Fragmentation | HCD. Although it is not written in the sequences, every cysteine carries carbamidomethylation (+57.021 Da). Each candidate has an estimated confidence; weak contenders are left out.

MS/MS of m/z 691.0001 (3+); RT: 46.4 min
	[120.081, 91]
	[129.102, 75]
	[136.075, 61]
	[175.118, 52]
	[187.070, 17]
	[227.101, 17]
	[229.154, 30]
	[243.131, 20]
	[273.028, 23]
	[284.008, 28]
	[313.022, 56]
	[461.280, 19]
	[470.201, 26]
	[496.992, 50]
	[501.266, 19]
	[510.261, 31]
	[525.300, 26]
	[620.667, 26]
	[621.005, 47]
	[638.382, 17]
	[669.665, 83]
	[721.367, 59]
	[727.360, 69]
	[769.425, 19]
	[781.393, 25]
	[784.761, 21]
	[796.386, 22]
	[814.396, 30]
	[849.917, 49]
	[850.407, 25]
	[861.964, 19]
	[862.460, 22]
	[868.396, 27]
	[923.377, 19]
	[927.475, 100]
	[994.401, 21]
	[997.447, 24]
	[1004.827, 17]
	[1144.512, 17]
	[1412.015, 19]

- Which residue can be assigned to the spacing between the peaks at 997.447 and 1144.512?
  Observed 147.065, residue mass 147.068, matched to phenylalanine (F).

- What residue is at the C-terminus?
  Arginine, i.e. R.

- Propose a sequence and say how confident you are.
  KGSLDPESIFEM(+15.99)METGKR, probability 95%

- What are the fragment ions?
  y(1) +R 175.12
y(4) +TGK 461.28
y(6) +ME 721.37
y(7) +M(+15.99) 868.40
y(8) +E 997.45
y(9) +F 1144.51
b(5) 501.27
b(7) +PE 727.36
b(8) +S 814.40
b(9) +I 927.48
b(8)-18 796.39
p-64(3+) 669.67
imm(F) 120.08

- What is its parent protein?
  Exosome complex component RRP42 (EXOSC7, Q15024), residues 244 to 261.

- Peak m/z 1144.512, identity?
  What appears at m/z 1144.512 is y(9), namely the last 9 residues (FEMMETGKR), charge 1+.

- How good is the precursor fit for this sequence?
  m/z (calc) = 690.9993; error = +1.1 ppm.